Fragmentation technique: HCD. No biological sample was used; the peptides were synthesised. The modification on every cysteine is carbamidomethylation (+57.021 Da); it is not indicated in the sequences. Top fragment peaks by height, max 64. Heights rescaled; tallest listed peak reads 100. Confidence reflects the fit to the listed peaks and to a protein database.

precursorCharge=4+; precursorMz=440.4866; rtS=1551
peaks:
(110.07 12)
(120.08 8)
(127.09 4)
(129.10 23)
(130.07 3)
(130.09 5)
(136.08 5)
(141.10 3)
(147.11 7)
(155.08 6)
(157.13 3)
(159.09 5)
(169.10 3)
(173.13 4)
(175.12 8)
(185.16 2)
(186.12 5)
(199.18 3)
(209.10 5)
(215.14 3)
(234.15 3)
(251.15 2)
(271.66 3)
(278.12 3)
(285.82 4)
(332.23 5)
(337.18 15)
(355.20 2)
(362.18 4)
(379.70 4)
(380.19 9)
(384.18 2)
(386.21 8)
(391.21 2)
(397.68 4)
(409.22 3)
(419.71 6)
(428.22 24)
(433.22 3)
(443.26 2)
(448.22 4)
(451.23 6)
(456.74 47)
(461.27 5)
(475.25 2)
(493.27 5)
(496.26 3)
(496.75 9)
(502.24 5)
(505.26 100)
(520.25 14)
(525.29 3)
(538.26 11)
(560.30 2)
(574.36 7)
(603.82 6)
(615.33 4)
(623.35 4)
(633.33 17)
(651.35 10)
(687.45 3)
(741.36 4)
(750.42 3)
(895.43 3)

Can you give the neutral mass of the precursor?
From (m/z − 1.00728) × 4 we get 1757.917 Da.

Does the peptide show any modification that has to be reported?
None to report.

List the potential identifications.
* EIHASLVPGPSERPGGR, probability 99%

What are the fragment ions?
- y(1) +R, 175.12
- y(4) +PGG, 386.21
- y(5)++ +R, 271.66
- y(7)++ +SE, 379.70
- y(8)++ +P, 428.22
- y(8)+++, 285.82
- y(9)++ +G, 456.74
- y(10)++ +P, 505.26
- y(10)+++, 337.18
- b(3) +EIH, 380.19
- b(4) +A, 451.23
- b(5) +S, 538.26
- b(6) +L, 651.35
- y(5)-NH3, 525.29
- y(7)-NH3, 741.36
- y(8)-NH3++, 419.71
- y(9)-NH3, 895.43
- y(9)-NH3++, 448.22
- y(10)-H2O++, 496.26
- y(10)-NH3++, 496.75
- b(3)-H2O, 362.18
- b(4)-H2O, 433.22
- b(5)-H2O, 520.25
- b(6)-H2O, 633.33
- a(2), 215.14
- a(6), 623.35
- internal PG-CO, 127.09
- internal PG, 155.08
- internal HA, 209.10
- internal IH, 251.15
- internal IHAS, 409.22
- imm. H, 110.07

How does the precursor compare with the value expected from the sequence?
A theoretical m/z of 440.4866 puts the error at 0.0 ppm.

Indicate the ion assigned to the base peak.
Peak at m/z 505.26, assigned y(10)++: the last 10 residues (PGPSERPGGR), charge 2+.

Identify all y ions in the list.
y1, y4, y5, y7, y8, y9 and y10.

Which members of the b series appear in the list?
b3, b4, b5 and b6.